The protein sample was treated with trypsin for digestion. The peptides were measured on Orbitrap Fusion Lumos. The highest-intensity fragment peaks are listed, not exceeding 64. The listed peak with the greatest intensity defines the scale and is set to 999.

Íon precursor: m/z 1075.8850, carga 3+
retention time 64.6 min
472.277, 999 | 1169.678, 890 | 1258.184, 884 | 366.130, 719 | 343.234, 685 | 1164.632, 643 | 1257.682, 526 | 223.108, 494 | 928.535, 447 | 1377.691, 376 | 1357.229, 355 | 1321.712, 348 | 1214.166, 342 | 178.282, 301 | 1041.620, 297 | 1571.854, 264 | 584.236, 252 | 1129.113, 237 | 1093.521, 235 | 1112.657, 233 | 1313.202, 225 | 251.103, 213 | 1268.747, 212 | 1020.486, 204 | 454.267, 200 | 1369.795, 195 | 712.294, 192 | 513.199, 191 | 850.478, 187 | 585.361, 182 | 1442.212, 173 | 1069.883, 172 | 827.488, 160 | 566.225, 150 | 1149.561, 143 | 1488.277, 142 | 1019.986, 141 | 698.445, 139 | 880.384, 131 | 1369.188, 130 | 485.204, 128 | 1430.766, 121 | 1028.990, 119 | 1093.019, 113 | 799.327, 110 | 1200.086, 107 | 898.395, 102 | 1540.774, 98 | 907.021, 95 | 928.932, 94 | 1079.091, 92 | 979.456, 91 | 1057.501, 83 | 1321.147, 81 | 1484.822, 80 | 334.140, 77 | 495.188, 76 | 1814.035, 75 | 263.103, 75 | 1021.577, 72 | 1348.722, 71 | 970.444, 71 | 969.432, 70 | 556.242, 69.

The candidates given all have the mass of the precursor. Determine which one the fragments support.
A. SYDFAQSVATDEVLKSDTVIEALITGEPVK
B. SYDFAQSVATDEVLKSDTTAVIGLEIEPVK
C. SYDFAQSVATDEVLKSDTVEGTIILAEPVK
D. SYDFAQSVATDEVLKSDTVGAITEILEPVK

D, which is SYDFAQSVATDEVLKSDTVGAITEILEPVK. Matched b and y ions stand at 30 for A, 32 for B, 31 for C and 41 for D.

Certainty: 99%
Ion assignments: a2 = 223.108; b2 = 251.103; int(DF) = 263.103; int(DFA) = 334.140; y3 = 343.234; b3 = 366.130; y4-H2O = 454.267; y4 = 472.277; a4 = 485.204; b4-H2O = 495.188; b4 = 513.199; a5 = 556.242; b5-H2O = 566.225; b5 = 584.236; y5 = 585.361; y6 = 698.445; b6 = 712.294; b7 = 799.327; y7 = 827.488; y16 2+ = 850.478; b8-H2O = 880.384; b8 = 898.395; y17 2+ = 907.021; y8 = 928.535; b17 2+ = 928.932; b9 = 969.432; b18-H2O 2+ = 970.444; b18 2+ = 979.456; b19-H2O 2+ = 1019.986; b19-NH3 2+ = 1020.486; b19 2+ = 1028.990; y9 = 1041.620; b20 2+ = 1057.501; parent-H2O 3+ = 1069.883; b21 2+ = 1093.019; b21 2+ iso1 = 1093.521; y10 = 1112.657; y21 2+ = 1129.113; b22 2+ = 1149.561; y22 2+ = 1164.632; y11 = 1169.678; b23 2+ = 1200.086; y23 2+ = 1214.166; y24 2+ = 1257.682; y24 2+ iso1 = 1258.184; y12 = 1268.747; y25-NH3 2+ = 1313.202; b25 2+ = 1321.147; y25 2+ = 1321.712; y26-NH3 2+ = 1348.722; y26 2+ = 1357.229; b26-NH3 2+ = 1369.188; y13 = 1369.795; b26 2+ = 1377.691; y27 2+ = 1430.766; b27 2+ = 1442.212; y14 = 1484.822; y28 2+ = 1488.277; y15 = 1571.854